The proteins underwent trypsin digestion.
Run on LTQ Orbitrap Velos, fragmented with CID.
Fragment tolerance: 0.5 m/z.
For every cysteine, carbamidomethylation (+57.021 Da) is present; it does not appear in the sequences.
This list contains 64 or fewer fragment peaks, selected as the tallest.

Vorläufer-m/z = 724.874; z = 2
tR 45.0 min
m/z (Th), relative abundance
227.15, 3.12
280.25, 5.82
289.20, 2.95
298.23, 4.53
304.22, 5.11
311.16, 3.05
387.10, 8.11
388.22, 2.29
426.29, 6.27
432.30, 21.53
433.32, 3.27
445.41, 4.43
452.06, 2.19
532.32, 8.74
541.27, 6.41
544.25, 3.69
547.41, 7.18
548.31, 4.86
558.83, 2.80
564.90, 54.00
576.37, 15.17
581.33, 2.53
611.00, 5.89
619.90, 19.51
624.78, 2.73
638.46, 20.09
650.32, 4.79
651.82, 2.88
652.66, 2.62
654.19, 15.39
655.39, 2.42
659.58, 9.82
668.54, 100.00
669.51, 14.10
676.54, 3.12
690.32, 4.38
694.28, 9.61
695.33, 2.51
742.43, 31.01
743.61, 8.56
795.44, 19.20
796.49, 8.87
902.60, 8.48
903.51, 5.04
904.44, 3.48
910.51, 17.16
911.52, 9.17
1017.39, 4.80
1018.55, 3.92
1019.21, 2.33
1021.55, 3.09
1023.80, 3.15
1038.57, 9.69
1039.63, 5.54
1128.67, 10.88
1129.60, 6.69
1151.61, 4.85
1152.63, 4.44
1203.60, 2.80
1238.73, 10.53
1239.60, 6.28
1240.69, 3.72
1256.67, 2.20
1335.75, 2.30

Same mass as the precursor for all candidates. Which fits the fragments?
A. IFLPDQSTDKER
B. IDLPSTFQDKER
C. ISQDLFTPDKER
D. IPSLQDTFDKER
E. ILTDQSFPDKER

Candidate D. Matching b and y ions: 7 for A, 8 for B, 8 for C, 17 for D and 8 for E.

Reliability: very strong
Fragment ions: 280.25: b3-H2O | 298.23: b3 | 304.22: y2 | 432.30: y3 | 433.32: y3 13C | 547.41: y4 | 576.37: y9^2 | 619.90: y10^2 | 659.58: y11-H2O^2 | 668.54: y11^2 | 694.28: y5 | 695.33: y5 13C | 795.44: y6 | 796.49: y6 13C | 902.60: b8 | 903.51: b8 13C | 910.51: y7 | 911.52: y7 13C | 1021.55: y8-NH3 | 1038.57: y8 | 1039.63: y8 13C | 1128.67: b10-NH3 | 1129.60: b10-NH3 13C | 1151.61: y9 | 1152.63: y9 13C | 1238.73: y10 | 1239.60: y10 13C | 1256.67: b11-H2O | 1335.75: y11